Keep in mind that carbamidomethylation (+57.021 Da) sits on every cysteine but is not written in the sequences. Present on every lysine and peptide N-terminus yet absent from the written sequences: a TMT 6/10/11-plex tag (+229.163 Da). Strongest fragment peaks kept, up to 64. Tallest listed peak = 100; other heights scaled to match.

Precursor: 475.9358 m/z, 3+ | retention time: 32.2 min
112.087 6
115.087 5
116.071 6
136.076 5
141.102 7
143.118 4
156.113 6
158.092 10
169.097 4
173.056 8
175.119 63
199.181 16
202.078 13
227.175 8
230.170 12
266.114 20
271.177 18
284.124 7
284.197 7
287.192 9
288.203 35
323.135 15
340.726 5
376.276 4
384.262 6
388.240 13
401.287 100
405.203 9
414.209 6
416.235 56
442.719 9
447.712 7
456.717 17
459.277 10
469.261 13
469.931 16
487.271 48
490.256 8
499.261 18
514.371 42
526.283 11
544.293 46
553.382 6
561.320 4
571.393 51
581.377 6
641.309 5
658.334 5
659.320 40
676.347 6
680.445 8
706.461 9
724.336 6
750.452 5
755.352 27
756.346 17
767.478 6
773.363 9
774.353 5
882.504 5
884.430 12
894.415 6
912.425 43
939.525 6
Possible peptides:
1. GEAGDN[Ammonia-loss]VGLLLR [medium, 70%]
Fragment matches: 175.119 y1 +R | 288.203 y2 +L | 401.287 y3 +L | 514.371 y4 +L | 571.393 y5 +G | 767.478 y7 +N[Ammonia-loss]V | 882.504 y8 +D | 939.525 y9 +G | 287.192 b1 +G | 416.235 b2 +E | 487.271 b3 +A | 544.293 b4 +G | 659.320 b5 +D | 912.425 b8 +N[Ammonia-loss]VG | 158.092 y1-NH3 | 271.177 y2-NH3 | 384.262 y3-NH3 | 750.452 y7-NH3 | 469.261 b3-H2O | 526.283 b4-H2O | 641.309 b5-H2O | 894.415 b8-H2O | 388.240 a2 | 459.277 a3 | 884.430 a8 | 469.931 precursor-H2O³⁺ | 173.056 internal GD | 199.181 internal LL-CO | 227.175 internal LL | 284.197 internal GLL | 112.087 immonium R-NH3 | 230.170 whole tag

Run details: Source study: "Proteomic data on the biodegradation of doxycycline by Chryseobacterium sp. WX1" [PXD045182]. Source organism: Chryseobacterium sp. P567. Conditions of this sample: strain: WX1; material: cells; time: 24 h; medium: doxycycline degradation medium. The digesting enzyme was trypsin. Spectra from Orbitrap Exploris 480, fragmentation method HCD.